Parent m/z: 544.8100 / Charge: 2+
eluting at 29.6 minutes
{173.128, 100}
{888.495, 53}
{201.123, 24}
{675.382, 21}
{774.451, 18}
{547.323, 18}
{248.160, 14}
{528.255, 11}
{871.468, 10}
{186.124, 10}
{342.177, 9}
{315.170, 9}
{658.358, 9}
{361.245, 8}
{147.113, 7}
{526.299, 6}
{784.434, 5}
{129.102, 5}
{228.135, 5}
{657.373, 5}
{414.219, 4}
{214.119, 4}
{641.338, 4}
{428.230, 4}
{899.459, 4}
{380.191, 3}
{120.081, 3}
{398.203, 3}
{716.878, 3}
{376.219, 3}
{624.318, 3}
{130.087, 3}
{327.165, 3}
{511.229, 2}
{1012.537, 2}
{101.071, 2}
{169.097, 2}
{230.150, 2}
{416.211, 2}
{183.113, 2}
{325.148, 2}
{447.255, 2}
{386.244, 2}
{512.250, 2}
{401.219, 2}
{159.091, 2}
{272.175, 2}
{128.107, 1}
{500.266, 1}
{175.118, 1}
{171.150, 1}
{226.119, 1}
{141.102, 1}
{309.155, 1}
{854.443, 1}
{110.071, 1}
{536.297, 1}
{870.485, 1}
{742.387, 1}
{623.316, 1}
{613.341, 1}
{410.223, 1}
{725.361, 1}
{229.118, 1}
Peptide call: SLNVQWITK
Confidence: secure
Close rivals: none
Modifications: none
Molecular formula: C50H81N13O14
Calculated monoisotopic mass: 1087.6026 Da
Precursor error: +2.6 ppm
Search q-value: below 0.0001
Protein match: Transcriptional regulator, MarR family with acetyltransferase activity (Amuc_0834, B2UQD2)
Residues: 180-188
Species: Akkermansia muciniphila
Observed mass: 1087.605 Da
Marked peaks:
- immonium Q, 101.07
- y1-H2O, 129.10
- y1-NH3, 130.09
- y1, 147.11
- immonium W, 159.09
- a2, 173.13
- b2-H2O, 183.11
- int. NV-CO, 186.12
- b2, 201.12
- int. NV, 214.12
- int. LN, 228.14
- y2-H2O, 230.15
- y2, 248.16
- int. NVQ, 342.18
- y3, 361.25
- int. WIT, 401.22
- int. QWI, 428.23
- int. NVQW, 528.26
- p-NH3++, 536.30
- y4, 547.32
- y5-H2O, 657.37
- y5-NH3, 658.36
- y5, 675.38
- y6, 774.45
- y7-H2O, 870.49
- y7-NH3, 871.47
- y7, 888.50

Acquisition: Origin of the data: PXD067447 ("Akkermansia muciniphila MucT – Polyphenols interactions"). Organism of origin: Akkermansia muciniphila ATCC BAA-835. Recorded for this sample: strain: MucT (ATCC BAA-835); material: cells; medium: basal medium; treatment: vehicle control; time: 21 h. The proteins underwent trypsin digestion. How were the spectra acquired? On Orbitrap Exploris 480, using HCD.